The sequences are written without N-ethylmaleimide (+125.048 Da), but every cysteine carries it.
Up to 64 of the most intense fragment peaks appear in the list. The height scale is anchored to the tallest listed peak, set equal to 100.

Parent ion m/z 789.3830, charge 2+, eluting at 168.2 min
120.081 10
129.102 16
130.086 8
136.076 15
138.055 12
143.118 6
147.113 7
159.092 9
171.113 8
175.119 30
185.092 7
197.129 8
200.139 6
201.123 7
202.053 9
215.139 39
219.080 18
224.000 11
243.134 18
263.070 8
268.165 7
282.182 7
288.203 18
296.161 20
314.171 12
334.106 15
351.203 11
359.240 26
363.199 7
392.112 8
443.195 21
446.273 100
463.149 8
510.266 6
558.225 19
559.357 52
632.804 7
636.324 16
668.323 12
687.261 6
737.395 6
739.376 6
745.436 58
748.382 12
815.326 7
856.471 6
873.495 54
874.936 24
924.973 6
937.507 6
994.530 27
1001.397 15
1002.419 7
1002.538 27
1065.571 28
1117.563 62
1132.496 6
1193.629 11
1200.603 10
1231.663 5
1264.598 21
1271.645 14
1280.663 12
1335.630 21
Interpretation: ELAM[Oxidation]DEQWISALR
Conf.: 0.99
Alternative assignments: none
Explained intensity: 71%
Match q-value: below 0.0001
Explained peaks:
159.092	immonium W
175.119	y1
201.123	internal IS
215.139	a2
219.080	internal AM[Oxidation]
243.134	b2
263.070	internal M[Oxidation]D
288.203	y2
296.161	b3-H2O
314.171	b3
334.106	internal AM[Oxidation]D
359.240	y3
392.112	internal M[Oxidation]DE
443.195	b4-H2O
446.273	y4
463.149	internal AM[Oxidation]DE
558.225	b5-H2O
559.357	y5
632.804	y10++
636.324	y11-CH4SO++
668.323	y11++
687.261	b6-H2O
745.436	y6
815.326	b7-H2O
856.471	y7-NH3
873.495	y7
1001.397	b8-H2O
1002.538	y8
1117.563	y9
1132.496	b9
1200.603	y10-CH4SO
1264.598	y10
1271.645	y11-CH4SO
1335.630	y11

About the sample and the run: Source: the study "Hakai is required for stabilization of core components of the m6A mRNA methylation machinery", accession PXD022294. Sample from Drosophila melanogaster. Sample conditions: strain: S2R+; material: cells; genotype: control knockdown (lacZ dsRNA). Peptides were produced with trypsin as the protease. Note that the data were acquired on Q Exactive Plus with HCD fragmentation.